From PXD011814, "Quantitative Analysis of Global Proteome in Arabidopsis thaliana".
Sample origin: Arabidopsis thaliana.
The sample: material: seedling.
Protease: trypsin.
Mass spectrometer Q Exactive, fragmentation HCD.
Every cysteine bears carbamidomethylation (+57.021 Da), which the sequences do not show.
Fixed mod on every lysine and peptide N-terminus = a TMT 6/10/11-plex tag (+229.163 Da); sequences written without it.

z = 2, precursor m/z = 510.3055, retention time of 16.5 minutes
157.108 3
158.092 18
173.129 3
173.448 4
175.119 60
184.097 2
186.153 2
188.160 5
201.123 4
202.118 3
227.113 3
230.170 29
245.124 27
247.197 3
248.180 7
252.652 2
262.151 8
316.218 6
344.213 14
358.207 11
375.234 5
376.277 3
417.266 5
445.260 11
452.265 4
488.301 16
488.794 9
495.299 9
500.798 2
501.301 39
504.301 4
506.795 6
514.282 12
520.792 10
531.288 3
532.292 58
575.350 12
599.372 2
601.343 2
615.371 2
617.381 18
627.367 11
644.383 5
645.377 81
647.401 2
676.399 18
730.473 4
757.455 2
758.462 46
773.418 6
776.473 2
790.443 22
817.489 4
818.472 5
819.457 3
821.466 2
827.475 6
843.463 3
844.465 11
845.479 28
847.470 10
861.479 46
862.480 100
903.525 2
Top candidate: NTSILSR
How sure: near certain, 99%
Precursor error: -0.9 ppm
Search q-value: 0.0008
Measured neutral mass: 1018.596 Da
Ion assignments:
157.108 3 y1-H2O
158.092 18 y1-NH3
173.129 3 int SI-CO
173.448 4 unknown
175.119 60 y1
184.097 2 unknown
186.153 2 unknown
188.160 5 unknown
201.123 4 int SI
202.118 3 unknown
227.113 3 unknown
230.170 29 intact tag
245.124 27 y2-NH3
247.197 3 unknown
248.180 7 unknown
252.652 2 unknown
262.151 8 y2
316.218 6 a1
344.213 14 b1
358.207 11 y3-NH3
375.234 5 y3
376.277 3 unknown
417.266 5 a2
445.260 11 b2
452.265 4 unknown
488.301 16 unknown
488.794 9 unknown
495.299 9 unknown
500.798 2 unknown
501.301 39 parent-H2O(2+)
504.301 4 a3
506.795 6 unknown
514.282 12 b3-H2O
520.792 10 unknown
531.288 3 unknown
532.292 58 b3
575.350 12 y5
599.372 2 unknown
601.343 2 unknown
615.371 2 unknown
617.381 18 a4
627.367 11 b4-H2O
644.383 5 unknown
645.377 81 b4
647.401 2 unknown
676.399 18 y6
730.473 4 unknown
757.455 2 unknown
758.462 46 b5
773.418 6 unknown
776.473 2 unknown
790.443 22 unknown
817.489 4 unknown
818.472 5 unknown
819.457 3 unknown
821.466 2 unknown
827.475 6 b6-H2O
843.463 3 unknown
844.465 11 unknown
845.479 28 unknown
847.470 10 unknown
861.479 46 unknown
862.480 100 unknown
903.525 2 unknown